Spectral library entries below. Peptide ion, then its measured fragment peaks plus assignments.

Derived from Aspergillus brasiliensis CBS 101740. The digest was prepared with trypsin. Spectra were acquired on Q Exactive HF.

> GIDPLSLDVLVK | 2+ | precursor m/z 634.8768
• 143.118 -> I=999 = a2
• 773.479 -> I=548 = y7
• 171.112 -> I=465 = b2
• 183.149 -> I=325 = internal PL-CO
• 120.081 -> I=291
• 660.329 -> I=259
• 983.616 -> I=258 = y9
• 886.561 -> I=206 = y8
• 492.306 -> I=202 = y9 2+
• 345.224 -> I=180
• 254.149 -> I=176
• 175.119 -> I=162
• 129.102 -> I=146 = y1-H2O
• 211.144 -> I=146 = internal PL
• 286.140 -> I=141 = b3
• 759.394 -> I=140
• 147.112 -> I=138 = y1
• 458.334 -> I=126 = y4
• 213.087 -> I=126 = internal DP
• 136.075 -> I=125
• 984.602 -> I=122
• 185.091 -> I=115 = internal DP-CO
• 686.443 -> I=115 = y6
• 246.181 -> I=114 = y2
• 573.361 -> I=105 = y5
• 589.295 -> I=104
• 740.368 -> I=92
• 1098.630 -> I=90 = y10
• 359.264 -> I=87 = y3
• 173.128 -> I=84 = internal LS-CO
• 130.087 -> I=83 = y1-NH3
• 185.165 -> I=77
• 316.150 -> I=75 = internal SLD
• 528.301 -> I=75
• 201.123 -> I=72 = internal LS
• 383.193 -> I=70 = b4
• 272.159 -> I=68
• 460.251 -> I=68
• 130.064 -> I=68
• 298.175 -> I=64 = internal PLS
• 107.746 -> I=63
• 508.279 -> I=62
• 738.440 -> I=58
• 232.141 -> I=57
• 326.170 -> I=57 = internal IDP
• 625.351 -> I=57 = internal PLSLDV
• 724.364 -> I=57
• 357.250 -> I=54
• 526.283 -> I=53 = internal PLSLD
• 199.180 -> I=51
• 539.250 -> I=46
• 830.428 -> I=46
• 387.508 -> I=45
• 155.078 -> I=43
• 116.070 -> I=39
• 121.670 -> I=36
How sure: 0.99

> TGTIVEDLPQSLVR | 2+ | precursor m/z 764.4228
• 1056.565 -> I=999 = y9
• 1155.631 -> I=978 = y10
• 699.413 -> I=969 = y6
• 812.498 -> I=597 = y7
• 927.518 -> I=457 = y8
• 260.123 -> I=413 = b3
• 242.113 -> I=351 = b3-H2O
• 327.202 -> I=277
• 355.198 -> I=236 = b4-H2O
• 373.207 -> I=172 = b4
• 175.119 -> I=141 = y1
• 345.212 -> I=98 = a4
• 159.078 -> I=97 = b2
• 1268.718 -> I=82 = y11
• 215.138 -> I=76 = internal TI
• 928.537 -> I=75
• 1034.470 -> I=74
• 187.143 -> I=71 = internal TI-CO
• 214.118 -> I=69
• 457.228 -> I=68 = internal IVED
• 698.328 -> I=67 = b7-H2O
• 454.265 -> I=67 = b5-H2O
• 129.102 -> I=66
• 213.160 -> I=65 = internal IV
• 169.134 -> I=64
• 632.326 -> I=64
• 976.522 -> I=63
• 682.393 -> I=61 = y6-NH3
• 213.933 -> I=60
• 235.092 -> I=50
• 313.149 -> I=50 = internal PQS
• 171.074 -> I=48
• 158.851 -> I=45
• 185.165 -> I=45 = internal IV-CO
• 143.774 -> I=43
How sure: 0.99

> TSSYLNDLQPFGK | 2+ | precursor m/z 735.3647
• 136.076 -> I=999 = Y immonium
• 448.256 -> I=867 = y4
• 181.097 -> I=519
• 302.619 -> I=326
• 292.130 -> I=294
• 189.087 -> I=273 = b2
• 204.134 -> I=264 = y2
• 129.102 -> I=253 = y1-H2O
• 223.108 -> I=248
• 1031.547 -> I=241 = y9
• 147.113 -> I=220 = y1
• 214.544 -> I=207
• 1177.619 -> I=199
• 107.743 -> I=195
• 489.964 -> I=178
• 918.467 -> I=175 = y8
• 169.371 -> I=171
• 130.065 -> I=167
• 471.568 -> I=164
• 266.945 -> I=158
• 298.781 -> I=154
• 430.243 -> I=153 = y4-H2O
• 207.080 -> I=147
• 212.758 -> I=142
• 110.707 -> I=140
• 179.173 -> I=135
• 111.685 -> I=127
How sure: 0.99

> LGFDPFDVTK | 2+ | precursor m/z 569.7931
• 86.097 -> I=999 = L/I immonium
• 120.081 -> I=799 = F immonium
• 706.375 -> I=628 = y6
• 360.154 -> I=265 = internal FDP
• 129.103 -> I=249 = y1-H2O
• 1025.493 -> I=229 = y9
• 84.081 -> I=210 = K-NH3 immonium
• 353.692 -> I=180 = y6 2+
• 171.112 -> I=158 = b2
• 821.403 -> I=137 = y7
• 263.103 -> I=127 = internal FD
• 333.186 -> I=127
• 347.230 -> I=113 = y3
• 707.368 -> I=113
• 175.118 -> I=110
• 143.118 -> I=100 = a2
• 302.569 -> I=89
• 147.113 -> I=86 = y1
• 803.392 -> I=83 = y7-H2O
• 609.325 -> I=80 = y5
• 431.228 -> I=79
• 475.178 -> I=76 = internal DPFD
• 459.221 -> I=75 = internal PFDV
• 462.253 -> I=74 = y4
• 121.630 -> I=71
• 968.463 -> I=65 = y8
• 183.148 -> I=61
• 999.813 -> I=57
• 320.124 -> I=56 = internal GFD
• 227.101 -> I=55
• 583.755 -> I=54
• 433.206 -> I=53 = b4
• 545.290 -> I=52
• 167.361 -> I=51
• 107.739 -> I=51
• 245.162 -> I=50
• 139.926 -> I=50
• 447.274 -> I=49
• 96.898 -> I=49
• 130.087 -> I=48 = y1-NH3
• 96.099 -> I=48
• 245.130 -> I=47 = internal PF
• 269.229 -> I=46
• 252.878 -> I=45
• 175.382 -> I=44
• 185.092 -> I=44
• 182.894 -> I=43
How sure: 0.99